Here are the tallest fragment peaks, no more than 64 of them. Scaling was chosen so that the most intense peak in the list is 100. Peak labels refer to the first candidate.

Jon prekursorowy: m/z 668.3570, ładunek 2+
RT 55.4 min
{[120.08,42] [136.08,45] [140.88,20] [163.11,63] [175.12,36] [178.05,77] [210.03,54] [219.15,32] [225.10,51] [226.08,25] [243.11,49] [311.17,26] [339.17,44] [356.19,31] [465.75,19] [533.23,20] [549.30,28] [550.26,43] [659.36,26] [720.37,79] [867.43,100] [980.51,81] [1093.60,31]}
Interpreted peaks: y1 +R = 175.12 | y4 +PYD = 550.26 | y6 +GL = 720.37 | y7 +F = 867.43 | y8 +L = 980.51 | y9 +I = 1093.60 | b2 +QN = 243.11 | b3 +I = 356.19 | y4-17 = 533.23 | b2-18 = 225.10 | b2-17 = 226.08 | b3-17 = 339.17 | p-18^2 = 659.36 | Imm-F = 120.08 | Imm-Y = 136.08
Top candidate: QNILFGLPYDR
Conf.: 99%
Lower-ranked matches: n/a
Modifications: none
Error: +0.9 ppm
Intensity explained: 69%
Precursor neutral mass: 1334.699 Da
Order not shown by the fragments: Q1-N2, G6-L7, P8-D10

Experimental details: Protease used: trypsin. Run on Q Exactive, fragmented with HCD.